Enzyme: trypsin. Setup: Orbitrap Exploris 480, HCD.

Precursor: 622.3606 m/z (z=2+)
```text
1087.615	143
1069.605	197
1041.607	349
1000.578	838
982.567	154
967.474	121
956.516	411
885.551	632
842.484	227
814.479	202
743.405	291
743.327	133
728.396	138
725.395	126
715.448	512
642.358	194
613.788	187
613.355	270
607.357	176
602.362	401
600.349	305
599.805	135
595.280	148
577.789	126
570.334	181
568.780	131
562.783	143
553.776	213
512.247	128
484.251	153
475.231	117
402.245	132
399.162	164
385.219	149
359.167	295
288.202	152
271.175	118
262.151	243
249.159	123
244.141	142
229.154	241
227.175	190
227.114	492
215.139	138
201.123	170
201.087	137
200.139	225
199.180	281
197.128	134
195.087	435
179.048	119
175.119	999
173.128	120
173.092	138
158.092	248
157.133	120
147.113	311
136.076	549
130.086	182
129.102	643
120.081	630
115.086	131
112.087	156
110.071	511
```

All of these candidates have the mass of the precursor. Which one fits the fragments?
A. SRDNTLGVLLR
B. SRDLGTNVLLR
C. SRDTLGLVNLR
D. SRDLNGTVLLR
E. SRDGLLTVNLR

Best fit: E

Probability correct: 99%
Fragment matches: Imm-R-NH3 112.09; y1-NH3 158.09; int TV-CO 173.13; y1 175.12; int LT-H2O 197.13; int LL-CO 199.18; int TV 201.12; int LT 215.14; b2-NH3 227.11; int LL 227.18; b2 244.14; y2-NH3 271.18; y2 288.20; b3 359.17; y3-NH3 385.22; b4-NH3 399.16; y3 402.25; b5-NH3 512.25; y10-NH3(2+) 570.33; y5 602.36; precursor-H2O(2+) 613.36; b6 642.36; y6 715.45; b7-H2O 725.40; b7 743.41; y8 885.55; b9 956.52; y9-H2O 982.57; y9 1000.58; a10 1041.61; b10 1069.61